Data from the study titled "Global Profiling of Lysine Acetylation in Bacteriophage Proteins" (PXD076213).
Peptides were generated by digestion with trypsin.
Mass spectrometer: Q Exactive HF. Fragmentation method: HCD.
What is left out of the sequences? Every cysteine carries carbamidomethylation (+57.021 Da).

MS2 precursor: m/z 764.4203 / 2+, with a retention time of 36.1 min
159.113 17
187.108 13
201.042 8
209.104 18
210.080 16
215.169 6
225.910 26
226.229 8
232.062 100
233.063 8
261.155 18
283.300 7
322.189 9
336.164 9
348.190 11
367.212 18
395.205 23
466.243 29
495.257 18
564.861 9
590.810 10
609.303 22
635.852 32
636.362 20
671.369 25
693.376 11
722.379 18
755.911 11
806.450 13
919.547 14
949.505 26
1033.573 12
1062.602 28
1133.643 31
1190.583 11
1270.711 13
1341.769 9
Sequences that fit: {"SVAHALNILNFSNK": "99%"}
Modified residues: none
Molecular formula: C68H110N20O20
Monoisotopic mass: 1526.8205 Da
Precursor error: +3.6 ppm
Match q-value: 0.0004
Order taken from the database: S1-V2, N13-K14
Fragment assignments: 159.113 -> a2, 187.108 -> b2, 209.104 -> int AH, 261.155 -> y2, 322.189 -> int HAL, 348.190 -> y3, 367.212 -> a4, 395.205 -> b4, 466.243 -> b5, 495.257 -> y4, 609.303 -> y5, 635.852 -> y11++, 671.369 -> y12++, 693.376 -> b7, 722.379 -> y6, 755.911 -> precursor-NH3++, 806.450 -> b8, 919.547 -> b9, 949.505 -> y8, 1033.573 -> b10, 1062.602 -> y9, 1133.643 -> y10, 1270.711 -> y11